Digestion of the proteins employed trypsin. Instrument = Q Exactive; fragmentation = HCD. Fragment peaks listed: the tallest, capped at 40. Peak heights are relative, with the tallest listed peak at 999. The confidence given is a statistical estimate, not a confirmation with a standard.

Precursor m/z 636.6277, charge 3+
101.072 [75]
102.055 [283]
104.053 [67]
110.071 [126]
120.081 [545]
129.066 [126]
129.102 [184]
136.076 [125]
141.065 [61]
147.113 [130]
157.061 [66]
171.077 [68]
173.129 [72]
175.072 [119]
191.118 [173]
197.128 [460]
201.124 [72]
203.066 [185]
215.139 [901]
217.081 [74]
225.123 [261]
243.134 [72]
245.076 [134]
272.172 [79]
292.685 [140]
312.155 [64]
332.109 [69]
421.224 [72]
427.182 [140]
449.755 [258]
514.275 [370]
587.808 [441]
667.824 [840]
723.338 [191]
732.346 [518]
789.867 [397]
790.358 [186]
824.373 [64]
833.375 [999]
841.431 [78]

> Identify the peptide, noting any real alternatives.
ELSDEC(cam)FEQWGVRPR, probability 0.99

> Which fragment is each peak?
101.072 Imm-Q, 102.055 a1, 120.081 Imm-F, 173.129 int(LS-CO), 175.072 int(SD-CO), 201.124 int(LS), 203.066 int(SD), 215.139 a2, 217.081 int(DE-CO), 225.123 b2-H2O, 243.134 b2, 245.076 int(DE), 272.172 y2, 292.685 y5^2, 312.155 b3-H2O, 332.109 int(SDE), 427.182 b4-H2O, 449.755 y7^2, 514.275 y8^2, 587.808 y9^2, 667.824 y10^2, 723.338 y11-H2O^2, 732.346 y11^2, 789.867 y12^2, 824.373 y13-H2O^2, 833.375 y13^2

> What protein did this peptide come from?
Lysosomal Pro-X carboxypeptidase (PRCP, A0A1D5QEN9), residues 409 to 423.

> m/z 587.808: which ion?
The signal at m/z 587.808 corresponds to y9^2, namely the last 9 residues (FEQWGVRPR), charge 2+.